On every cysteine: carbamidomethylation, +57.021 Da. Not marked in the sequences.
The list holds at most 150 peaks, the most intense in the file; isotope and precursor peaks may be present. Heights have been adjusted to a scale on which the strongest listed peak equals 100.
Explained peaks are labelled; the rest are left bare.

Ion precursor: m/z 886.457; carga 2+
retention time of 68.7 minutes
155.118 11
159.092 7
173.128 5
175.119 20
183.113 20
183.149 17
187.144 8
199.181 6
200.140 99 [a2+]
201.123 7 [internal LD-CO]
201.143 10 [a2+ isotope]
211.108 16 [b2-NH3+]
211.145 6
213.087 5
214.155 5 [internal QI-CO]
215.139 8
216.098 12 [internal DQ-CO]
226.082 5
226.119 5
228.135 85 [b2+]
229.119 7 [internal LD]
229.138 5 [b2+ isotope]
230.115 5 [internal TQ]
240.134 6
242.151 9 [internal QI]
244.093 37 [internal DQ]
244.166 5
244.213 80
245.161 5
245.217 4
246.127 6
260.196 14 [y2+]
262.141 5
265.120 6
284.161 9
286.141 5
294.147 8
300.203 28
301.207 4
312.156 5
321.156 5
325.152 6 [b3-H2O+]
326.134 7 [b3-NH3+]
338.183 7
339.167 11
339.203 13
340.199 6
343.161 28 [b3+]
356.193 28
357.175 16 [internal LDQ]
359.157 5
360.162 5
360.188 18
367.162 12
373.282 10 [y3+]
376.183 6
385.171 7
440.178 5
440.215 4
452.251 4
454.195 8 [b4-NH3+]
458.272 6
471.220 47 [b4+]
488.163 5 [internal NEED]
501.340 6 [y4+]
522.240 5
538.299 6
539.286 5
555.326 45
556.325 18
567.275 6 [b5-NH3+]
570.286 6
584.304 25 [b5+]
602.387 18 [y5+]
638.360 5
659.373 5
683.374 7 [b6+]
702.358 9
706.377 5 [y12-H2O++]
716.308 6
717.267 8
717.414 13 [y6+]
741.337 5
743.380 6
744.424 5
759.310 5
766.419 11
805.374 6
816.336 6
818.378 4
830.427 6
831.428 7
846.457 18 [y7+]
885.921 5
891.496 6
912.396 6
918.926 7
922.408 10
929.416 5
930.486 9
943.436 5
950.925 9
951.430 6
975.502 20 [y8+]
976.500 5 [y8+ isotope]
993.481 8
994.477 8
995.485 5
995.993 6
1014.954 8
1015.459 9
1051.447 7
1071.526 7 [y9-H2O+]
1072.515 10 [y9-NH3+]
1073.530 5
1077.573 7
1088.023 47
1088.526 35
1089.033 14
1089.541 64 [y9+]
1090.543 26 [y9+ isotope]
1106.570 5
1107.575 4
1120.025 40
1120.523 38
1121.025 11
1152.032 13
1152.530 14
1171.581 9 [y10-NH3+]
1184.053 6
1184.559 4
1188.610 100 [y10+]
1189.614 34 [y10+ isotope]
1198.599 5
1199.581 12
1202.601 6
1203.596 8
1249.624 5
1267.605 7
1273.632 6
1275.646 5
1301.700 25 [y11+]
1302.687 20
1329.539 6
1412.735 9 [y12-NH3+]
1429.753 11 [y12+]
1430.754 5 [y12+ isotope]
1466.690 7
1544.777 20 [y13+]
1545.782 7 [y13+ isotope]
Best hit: NLDQIVNEEDTQLIK
Match confidence: 99%
Modified residues: none | Formula: C75H126N20O29 | Calculated monoisotopic mass: 1770.9000 Da | Cleavages seen: 12 of 14 | Protein match: Villidin, putative (EHI_021270, C4M042) | Precursor neutral mass: 1770.899 Da | Residues the ladder does not order: N1-L2, I14-K15

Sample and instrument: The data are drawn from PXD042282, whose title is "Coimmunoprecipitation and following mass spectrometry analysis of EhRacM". The sample under study is from Entamoeba histolytica HM-1:IMSS. Recorded for this sample: strain: HM-1:IMSS; material: trophozoites; genotype: HA-EhRacM overexpression; treatment: DSP crosslinking; medium: BIS medium; extract: anti-HA co-immunoprecipitation eluate. Proteolytic enzyme: trypsin. MS used: Orbitrap Fusion Lumos.